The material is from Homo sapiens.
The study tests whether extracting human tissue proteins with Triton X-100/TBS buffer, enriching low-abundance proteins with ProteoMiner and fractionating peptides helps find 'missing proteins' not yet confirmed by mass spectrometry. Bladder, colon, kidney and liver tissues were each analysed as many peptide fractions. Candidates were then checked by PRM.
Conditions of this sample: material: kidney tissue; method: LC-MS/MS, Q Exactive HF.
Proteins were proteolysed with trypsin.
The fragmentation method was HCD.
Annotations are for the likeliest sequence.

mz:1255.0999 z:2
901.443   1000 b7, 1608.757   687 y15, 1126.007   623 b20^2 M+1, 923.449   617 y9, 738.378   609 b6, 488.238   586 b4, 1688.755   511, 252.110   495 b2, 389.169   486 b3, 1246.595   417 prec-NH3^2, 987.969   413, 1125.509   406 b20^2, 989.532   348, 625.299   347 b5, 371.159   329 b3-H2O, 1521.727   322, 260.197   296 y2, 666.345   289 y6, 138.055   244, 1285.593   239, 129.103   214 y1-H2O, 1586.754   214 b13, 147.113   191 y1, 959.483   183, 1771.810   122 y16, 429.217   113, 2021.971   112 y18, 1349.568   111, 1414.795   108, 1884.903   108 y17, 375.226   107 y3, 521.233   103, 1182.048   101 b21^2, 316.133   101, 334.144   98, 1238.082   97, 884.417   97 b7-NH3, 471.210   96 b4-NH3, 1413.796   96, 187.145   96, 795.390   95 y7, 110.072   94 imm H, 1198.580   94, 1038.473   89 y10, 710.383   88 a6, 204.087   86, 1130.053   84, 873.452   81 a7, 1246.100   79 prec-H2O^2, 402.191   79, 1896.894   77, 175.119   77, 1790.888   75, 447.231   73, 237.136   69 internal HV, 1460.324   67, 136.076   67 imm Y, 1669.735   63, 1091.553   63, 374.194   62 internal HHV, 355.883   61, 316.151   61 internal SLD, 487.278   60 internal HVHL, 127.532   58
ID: NHHVHLYPWSSLDGAEGSFDIK (confident, 99%)
PTMs: none | Formula: C114H161N31O34 | Precursor error: +1.2 ppm | Intensity explained: 69% | From protein: Serine/threonine-protein kinase MRCK beta (CDC42BPB, Q9Y5S2) | Organism: Homo sapiens | Neutral mass: 2508.185 Da | Stretches of unproven order: N1-H2, P8-L12, G14-A15, G17-F19